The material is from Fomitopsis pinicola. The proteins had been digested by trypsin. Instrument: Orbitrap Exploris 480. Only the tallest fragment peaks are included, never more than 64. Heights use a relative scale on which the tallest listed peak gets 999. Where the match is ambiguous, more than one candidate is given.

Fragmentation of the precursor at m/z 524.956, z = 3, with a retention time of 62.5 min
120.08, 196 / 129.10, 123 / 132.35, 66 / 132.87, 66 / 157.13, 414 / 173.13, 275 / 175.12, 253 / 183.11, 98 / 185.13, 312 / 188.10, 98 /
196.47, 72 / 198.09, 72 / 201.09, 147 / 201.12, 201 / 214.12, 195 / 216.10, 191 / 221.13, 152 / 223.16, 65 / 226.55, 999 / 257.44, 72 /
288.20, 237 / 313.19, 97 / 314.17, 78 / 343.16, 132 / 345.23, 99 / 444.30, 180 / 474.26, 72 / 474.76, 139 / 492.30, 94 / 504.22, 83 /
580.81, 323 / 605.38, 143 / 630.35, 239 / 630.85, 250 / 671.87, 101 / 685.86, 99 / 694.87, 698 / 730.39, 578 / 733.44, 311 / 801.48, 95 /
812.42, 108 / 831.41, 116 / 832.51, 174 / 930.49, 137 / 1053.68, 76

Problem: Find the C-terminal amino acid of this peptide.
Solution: Arginine, R.

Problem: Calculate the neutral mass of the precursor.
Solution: By the relation M = (m/z − 1.00728) × 3, M is 1571.846 Da.

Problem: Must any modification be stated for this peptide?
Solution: No reportable modification.

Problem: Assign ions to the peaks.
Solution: y1+ +R 175.12 | y2+ +L 288.20 | y3+ +R 444.30 | y8++ 474.26 | y10++ +NV 580.81 | y11++ +V 630.35 | y12++ +E 694.87 | y13++ +A 730.39 | b2+ +IA 185.13 | b3+ +E 314.17 | y7-NH3+ 831.41 | y8-NH3+ 930.49 | y12-H2O++ 685.86 | a2+ 157.13 | internal AE 201.09 | internal VN 214.12 | internal VNV 313.19 | internal EVN 343.16 | y11++ isotope 630.85

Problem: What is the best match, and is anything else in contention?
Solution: IAEVNVVSAMDRLR (confidence 99%)
Likely also present: NTVQLFGLR, 2+, precursor 524.30. Ions: b2+ 216.10 | y3+ 345.23 | y4+ 492.30 | y5+ 605.38 | y6+ 733.44 | y7+ 832.51